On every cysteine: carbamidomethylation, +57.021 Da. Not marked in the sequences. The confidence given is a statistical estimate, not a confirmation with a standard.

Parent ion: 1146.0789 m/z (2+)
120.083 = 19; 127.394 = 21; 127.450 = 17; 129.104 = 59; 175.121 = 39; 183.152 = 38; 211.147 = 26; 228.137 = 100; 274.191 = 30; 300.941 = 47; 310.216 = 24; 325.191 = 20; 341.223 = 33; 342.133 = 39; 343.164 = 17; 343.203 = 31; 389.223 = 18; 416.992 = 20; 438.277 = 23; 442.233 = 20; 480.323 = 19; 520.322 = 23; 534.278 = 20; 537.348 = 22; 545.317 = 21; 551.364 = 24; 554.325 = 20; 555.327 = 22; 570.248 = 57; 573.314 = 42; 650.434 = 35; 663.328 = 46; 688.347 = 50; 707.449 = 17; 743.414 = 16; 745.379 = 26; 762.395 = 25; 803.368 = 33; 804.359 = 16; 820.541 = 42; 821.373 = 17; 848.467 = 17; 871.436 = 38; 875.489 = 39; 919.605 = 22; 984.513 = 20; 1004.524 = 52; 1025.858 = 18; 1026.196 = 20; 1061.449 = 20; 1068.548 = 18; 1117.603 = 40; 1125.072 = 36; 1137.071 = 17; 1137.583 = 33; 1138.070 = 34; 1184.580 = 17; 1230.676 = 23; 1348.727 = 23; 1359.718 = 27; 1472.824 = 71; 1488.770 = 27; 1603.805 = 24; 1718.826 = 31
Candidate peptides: {"KVDMVDDEELLELVEMEVR": "secure, 99%"}
Modifications: none
Calculated mass: 2290.1073 Da
Precursor neutral mass: 2290.143 Da
Labelled peaks: y1 175.121 | y2 274.191 | y4 534.278 | y5 663.328 | y6 762.395 | y7 875.489 | y8 1004.524 | y9 1117.603 | y10 1230.676 | y11 1359.718 | y12 1488.770 | y13 1603.805 | y14 1718.826 | b3 343.203 | b5 573.314 | b6 688.347 | b7 803.368 | b9 1061.449 | b2-17 211.147 | b3-18 325.191 | a5 545.317 | p-18^2 1137.071

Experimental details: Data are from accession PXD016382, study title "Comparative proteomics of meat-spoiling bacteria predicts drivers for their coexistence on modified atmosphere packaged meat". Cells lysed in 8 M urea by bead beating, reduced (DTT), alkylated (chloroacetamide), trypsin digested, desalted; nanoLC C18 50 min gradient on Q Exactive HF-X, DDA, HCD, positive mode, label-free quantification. Recorded for this sample: material: bacterial cells; medium: meat simulation medium; time: exponential growth phase. Proteolysis: trypsin. Measured on Q Exactive HF-X (HCD).